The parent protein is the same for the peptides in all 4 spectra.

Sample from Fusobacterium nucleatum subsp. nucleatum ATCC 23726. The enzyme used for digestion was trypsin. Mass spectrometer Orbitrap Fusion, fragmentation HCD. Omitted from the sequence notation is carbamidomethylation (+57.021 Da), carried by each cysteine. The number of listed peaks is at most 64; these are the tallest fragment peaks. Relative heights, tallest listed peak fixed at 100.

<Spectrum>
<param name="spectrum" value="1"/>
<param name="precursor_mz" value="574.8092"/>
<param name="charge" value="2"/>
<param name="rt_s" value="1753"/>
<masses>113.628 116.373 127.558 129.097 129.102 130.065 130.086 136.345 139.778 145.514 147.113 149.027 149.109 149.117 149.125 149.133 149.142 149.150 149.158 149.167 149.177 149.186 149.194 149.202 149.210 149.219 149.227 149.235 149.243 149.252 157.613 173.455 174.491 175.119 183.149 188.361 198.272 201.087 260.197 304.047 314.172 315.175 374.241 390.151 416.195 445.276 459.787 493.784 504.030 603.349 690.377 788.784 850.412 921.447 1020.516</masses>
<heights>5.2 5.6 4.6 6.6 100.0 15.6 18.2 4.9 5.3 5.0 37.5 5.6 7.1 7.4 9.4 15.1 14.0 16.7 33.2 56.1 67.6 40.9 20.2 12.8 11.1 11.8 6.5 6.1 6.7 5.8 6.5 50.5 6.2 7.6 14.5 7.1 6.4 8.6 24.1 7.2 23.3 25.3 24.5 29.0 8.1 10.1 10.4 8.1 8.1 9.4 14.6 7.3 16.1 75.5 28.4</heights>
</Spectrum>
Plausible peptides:
- KVACSSAAGGLK, probability 99%
Interpreted peaks: y1-H2O 129.102; y1-NH3 130.086; y1 147.113; y2 260.197; y4 374.241; y5 445.276; y7 603.349; y8 690.377; y9 850.412; y10 921.447; y11 1020.516

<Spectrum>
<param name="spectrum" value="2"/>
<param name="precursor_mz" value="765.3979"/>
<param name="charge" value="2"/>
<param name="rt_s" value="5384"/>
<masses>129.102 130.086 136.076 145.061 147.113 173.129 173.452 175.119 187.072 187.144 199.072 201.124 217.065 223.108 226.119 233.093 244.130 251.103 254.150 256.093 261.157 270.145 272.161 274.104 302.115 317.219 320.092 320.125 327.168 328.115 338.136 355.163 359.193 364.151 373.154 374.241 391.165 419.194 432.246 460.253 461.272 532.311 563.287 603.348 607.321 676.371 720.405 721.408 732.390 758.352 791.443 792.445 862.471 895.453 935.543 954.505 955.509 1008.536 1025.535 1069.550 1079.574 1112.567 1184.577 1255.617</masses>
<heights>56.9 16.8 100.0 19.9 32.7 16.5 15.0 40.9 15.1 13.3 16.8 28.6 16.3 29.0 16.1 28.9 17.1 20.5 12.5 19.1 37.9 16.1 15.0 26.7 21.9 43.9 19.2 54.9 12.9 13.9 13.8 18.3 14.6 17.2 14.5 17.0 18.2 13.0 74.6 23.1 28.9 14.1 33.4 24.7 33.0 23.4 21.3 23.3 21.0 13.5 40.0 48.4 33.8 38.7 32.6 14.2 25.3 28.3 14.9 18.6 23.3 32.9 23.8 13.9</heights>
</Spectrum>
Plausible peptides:
- YSSLALYEAASLNK, probability 99%
Interpreted peaks: y1-H2O 129.102; y1-NH3 130.086; imm. Y 136.076; y1 147.113; a2 223.108; b2-H2O 233.093; y2-NH3 244.130; b2 251.103; SLA-H2O internal 254.150; y2 261.157; SLA internal 272.161; b3-H2O 320.125; b3 338.136; SSLA internal 359.193; YEA internal 364.151; y3 374.241; y4 461.272; y5 532.311; y6 603.348; y7 732.390; y8 895.453; y9 1008.536; y10 1079.574
Likely also present: SGEADNYAIFGIDR, charge 2, m/z 764.36; its peaks: b2 145.061; y1 175.119; b3 274.104; y4 460.253; y5 607.321; y6 720.405; y7 791.443; y8 954.505

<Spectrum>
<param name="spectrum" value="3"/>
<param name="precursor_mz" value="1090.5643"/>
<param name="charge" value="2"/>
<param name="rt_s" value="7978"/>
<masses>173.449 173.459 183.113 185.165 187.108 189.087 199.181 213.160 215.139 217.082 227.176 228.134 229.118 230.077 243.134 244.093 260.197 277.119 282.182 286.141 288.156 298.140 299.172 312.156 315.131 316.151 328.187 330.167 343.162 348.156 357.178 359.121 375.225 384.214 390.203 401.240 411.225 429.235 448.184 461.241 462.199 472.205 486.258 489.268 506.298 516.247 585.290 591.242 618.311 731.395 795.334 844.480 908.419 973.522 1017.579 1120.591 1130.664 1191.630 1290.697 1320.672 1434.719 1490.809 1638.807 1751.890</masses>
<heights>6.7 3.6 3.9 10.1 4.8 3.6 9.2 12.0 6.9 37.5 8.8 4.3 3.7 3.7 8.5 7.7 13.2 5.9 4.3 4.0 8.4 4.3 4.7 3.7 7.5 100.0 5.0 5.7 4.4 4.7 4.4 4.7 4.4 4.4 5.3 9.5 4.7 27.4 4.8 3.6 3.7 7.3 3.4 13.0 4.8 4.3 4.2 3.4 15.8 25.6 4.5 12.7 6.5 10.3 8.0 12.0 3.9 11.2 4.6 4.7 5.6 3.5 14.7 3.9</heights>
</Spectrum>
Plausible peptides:
- TDVLIGFNEAFEILENDLK, probability 99%
Interpreted peaks: VL-CO internal 185.165; a2 189.087; LI-CO internal 199.181; VL internal 213.160; EI-CO internal 215.139; b2 217.082; LI internal 227.176; DL internal 229.118; ND internal 230.077; EI internal 243.134; NE internal 244.093; y2 260.197; FE internal 277.119; a3 288.156; b3-H2O 298.140; NEA internal 315.131; b3 316.151; DVL internal 328.187; NDL internal 343.162; EAF internal 348.156; LEN internal 357.178; END internal 359.121; y3 375.225; FEI internal 390.203; a4 401.240; b4-H2O 411.225; b4 429.235; GFNE internal 448.184; AFEI internal 461.241; FNEA internal 462.199; LEND internal 472.205; y4 489.268; y5 618.311; y6 731.395; y7 844.480; y8 973.522; y9 1120.591; y10 1191.630; y11 1320.672; y12 1434.719; y14 1638.807; y15 1751.890

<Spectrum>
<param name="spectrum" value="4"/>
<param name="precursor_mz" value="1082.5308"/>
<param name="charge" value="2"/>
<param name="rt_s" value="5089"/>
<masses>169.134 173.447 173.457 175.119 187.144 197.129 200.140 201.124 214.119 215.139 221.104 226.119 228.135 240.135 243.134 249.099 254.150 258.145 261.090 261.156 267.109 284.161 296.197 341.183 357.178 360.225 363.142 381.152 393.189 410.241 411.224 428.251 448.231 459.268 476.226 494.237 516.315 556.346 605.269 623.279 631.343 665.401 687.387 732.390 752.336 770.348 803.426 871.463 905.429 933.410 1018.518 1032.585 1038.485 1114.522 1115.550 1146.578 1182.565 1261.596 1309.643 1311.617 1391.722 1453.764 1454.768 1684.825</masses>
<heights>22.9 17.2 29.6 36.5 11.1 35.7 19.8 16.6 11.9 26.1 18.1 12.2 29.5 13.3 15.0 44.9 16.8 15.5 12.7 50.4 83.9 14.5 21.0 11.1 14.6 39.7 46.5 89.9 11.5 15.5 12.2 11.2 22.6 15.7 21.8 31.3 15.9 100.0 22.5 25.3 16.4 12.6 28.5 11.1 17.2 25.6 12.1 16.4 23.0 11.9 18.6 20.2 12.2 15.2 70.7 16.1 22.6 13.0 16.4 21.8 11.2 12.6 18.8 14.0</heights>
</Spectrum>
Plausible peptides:
- EHNIEFYTTENVMPVVNK, probability 90%
Interpreted peaks: PV-CO internal 169.134; PV internal 197.129; NI-CO internal 200.140; NV internal 214.119; IE-CO internal 215.139; NI internal 228.135; IE internal 243.134; b2-H2O 249.099; y2 261.156; b2 267.109; PVV internal 296.197; NIE internal 357.178; y3 360.225; b3-H2O 363.142; b3 381.152; PVVN internal 410.241; b4-H2O 476.226; b4 494.237; y5 556.346; b5-H2O 605.269; b5 623.279; y6 687.387; b6-H2O 752.336; b6 770.348; b7 933.410

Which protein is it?
MutL protein (HMPREF0397_1008, D5RCS3).

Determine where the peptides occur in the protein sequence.
TDVLIGFNEAFEILENDLK (40-58), KVACSSAAGGLK (69-80), EHNIEFYTTENVMPVVNK (178-195), YSSLALYEAASLNK (298-311).

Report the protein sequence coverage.
Sequence coverage is 14% (63 of 462 residues).